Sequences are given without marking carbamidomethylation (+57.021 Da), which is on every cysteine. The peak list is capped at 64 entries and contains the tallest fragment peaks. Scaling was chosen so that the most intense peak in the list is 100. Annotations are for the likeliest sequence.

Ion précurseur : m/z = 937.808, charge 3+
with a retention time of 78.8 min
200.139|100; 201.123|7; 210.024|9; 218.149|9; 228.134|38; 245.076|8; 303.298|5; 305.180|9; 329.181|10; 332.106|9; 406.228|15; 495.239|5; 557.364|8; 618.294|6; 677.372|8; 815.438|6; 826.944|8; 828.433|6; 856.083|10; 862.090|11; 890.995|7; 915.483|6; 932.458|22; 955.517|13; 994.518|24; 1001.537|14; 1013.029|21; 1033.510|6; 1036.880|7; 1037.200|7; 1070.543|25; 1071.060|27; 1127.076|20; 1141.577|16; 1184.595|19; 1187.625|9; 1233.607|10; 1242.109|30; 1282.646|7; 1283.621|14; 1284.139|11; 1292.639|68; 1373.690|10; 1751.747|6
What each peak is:
218.15 → y2 +AK
305.18 → y3 +S
406.23 → y4 +T
677.37 → y7 +GTI
994.52 → y10 +GPY
1141.58 → y11 +F
826.94 → y15^2+
891.00 → y16^2+ +K
955.52 → y17^2+ +E
1013.03 → y18^2+ +D
1070.54 → y19^2+ +D
1127.08 → y20^2+ +I
1184.60 → y21^2+ +D
1242.11 → y22^2+ +D
1292.64 → y23^2+ +T
862.09 → y23^3+
228.13 → b2 +NL
329.18 → b3 +T
201.12 → y2-NH3
1233.61 → y22-NH3^2+
1283.62 → y23-H2O^2+
1284.14 → y23-NH3^2+
200.14 → a2
245.08 → DE internal
332.11 → TDD internal
Leading candidate: NLTDDIDDEKLRELFGPYGTITSAK
Est. probability: 99%
Molecular formula: C123H195N31O44
Explained intensity: 75%
Bonds covered: 15 of 24
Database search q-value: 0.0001
From protein: Polyadenylate-binding protein (ASPBRDRAFT_119992, A0A1L9UU64)
Position in protein: 342-366
Taxon: Aspergillus brasiliensis

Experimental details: Species of origin: Aspergillus brasiliensis CBS 101740. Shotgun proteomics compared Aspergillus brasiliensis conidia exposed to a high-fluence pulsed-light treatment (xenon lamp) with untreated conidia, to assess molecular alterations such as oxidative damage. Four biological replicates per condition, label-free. Proteins briefly migrated in SDS-PAGE, excised as a single band, cysteines alkylated, trypsin digested; label-free LC-MS/MS on a Q Exactive HF. The peptides result from digestion with trypsin. The spectra were recorded on Q Exactive HF.